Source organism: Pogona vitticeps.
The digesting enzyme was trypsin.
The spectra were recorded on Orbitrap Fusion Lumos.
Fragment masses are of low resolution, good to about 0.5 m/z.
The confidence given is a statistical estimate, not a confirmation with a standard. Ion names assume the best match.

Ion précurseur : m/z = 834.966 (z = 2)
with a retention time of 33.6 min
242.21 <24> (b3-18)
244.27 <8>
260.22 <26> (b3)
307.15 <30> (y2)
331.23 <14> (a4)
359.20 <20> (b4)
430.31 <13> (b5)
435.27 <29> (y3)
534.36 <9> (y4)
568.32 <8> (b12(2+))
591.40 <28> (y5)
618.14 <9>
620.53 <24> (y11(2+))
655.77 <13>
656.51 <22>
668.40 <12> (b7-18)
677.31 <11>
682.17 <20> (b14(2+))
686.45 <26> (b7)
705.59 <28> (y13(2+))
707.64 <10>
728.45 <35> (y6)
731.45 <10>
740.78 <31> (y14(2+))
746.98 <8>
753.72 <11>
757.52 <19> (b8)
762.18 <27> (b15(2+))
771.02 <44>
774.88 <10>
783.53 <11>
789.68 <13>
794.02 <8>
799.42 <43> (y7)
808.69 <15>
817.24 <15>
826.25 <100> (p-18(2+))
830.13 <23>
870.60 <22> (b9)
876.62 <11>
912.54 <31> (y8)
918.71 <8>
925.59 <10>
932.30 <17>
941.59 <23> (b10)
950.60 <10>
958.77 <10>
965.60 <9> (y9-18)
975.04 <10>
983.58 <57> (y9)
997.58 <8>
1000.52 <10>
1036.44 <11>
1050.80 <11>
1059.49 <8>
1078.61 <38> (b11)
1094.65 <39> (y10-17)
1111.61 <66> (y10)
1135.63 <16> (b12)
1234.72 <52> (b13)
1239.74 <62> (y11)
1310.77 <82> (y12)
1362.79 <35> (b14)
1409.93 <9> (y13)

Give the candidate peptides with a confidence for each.
STAVAKQALAHGVKC[+57.0215]K - firm

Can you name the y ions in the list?
y2, y3, y4, y5, y6, y7, y8, y9, y10, y11, y12, y13 and y14.